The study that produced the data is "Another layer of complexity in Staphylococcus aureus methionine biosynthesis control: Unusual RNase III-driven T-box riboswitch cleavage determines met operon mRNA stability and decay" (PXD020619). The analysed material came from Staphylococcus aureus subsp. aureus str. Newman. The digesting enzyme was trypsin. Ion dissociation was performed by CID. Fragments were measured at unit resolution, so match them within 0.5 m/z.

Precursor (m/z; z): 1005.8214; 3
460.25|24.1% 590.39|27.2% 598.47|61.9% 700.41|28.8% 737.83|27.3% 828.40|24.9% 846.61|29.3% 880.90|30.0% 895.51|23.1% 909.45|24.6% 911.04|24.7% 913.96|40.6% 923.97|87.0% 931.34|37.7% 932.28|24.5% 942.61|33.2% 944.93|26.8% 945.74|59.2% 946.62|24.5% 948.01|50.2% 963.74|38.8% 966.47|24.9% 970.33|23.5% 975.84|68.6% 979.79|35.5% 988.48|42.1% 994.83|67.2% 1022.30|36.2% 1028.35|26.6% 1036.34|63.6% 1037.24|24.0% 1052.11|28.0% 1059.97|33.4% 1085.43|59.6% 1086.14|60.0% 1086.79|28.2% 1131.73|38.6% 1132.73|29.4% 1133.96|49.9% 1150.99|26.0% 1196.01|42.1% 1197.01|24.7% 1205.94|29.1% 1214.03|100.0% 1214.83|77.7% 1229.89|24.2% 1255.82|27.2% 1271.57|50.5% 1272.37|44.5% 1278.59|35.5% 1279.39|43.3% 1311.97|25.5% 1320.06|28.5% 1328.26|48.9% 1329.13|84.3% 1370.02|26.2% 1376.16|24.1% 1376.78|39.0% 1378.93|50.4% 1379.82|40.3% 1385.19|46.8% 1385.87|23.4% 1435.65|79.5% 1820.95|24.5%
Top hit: SC(+57.02)LNDC(+57.02)YDKVSSIYDHLVKEESLIK
Posterior probability: 99%
Theoretical neutral mass: 3014.4365 Da
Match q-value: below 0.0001
Source protein: 6-phosphogluconate dehydrogenase, decarboxylating (NWMN_2201, A0A0H3KID5)
Location: 167-191
Species: Staphylococcus aureus
Order taken from the database: S1-L3, K9-V10, S11-I13, Y14-D15, K19-E21, S22-L23
Identified fragments: 460.25 -> y4, 846.61 -> y7, 945.74 -> y8, 598.47 -> y10(2+), 737.83 -> y12(2+), 880.90 -> y15(2+), 994.83 -> y17(2+), 1052.11 -> y18(2+), 1133.96 -> y19(2+), 1271.57 -> y21(2+), 1328.26 -> y22(2+), 590.39 -> b5, 1028.35 -> b8, 1820.95 -> b15, 911.04 -> b15(2+), 979.79 -> b16(2+), 1036.34 -> b17(2+), 1085.43 -> b18(2+), 1278.59 -> b21(2+), 1378.93 -> b23(2+), 1435.65 -> b24(2+), 700.41 -> y6-H2O, 970.33 -> b16-H2O(2+), 828.40 -> y7-H2O or y14-H2O(2+), 1214.03 -> b20(2+) or y20(2+), 1370.02 -> b23-H2O(2+) or b23-NH3(2+), 1376.16 -> y23-NH3(2+) or y23-H2O(2+), 946.62 -> y8 isotope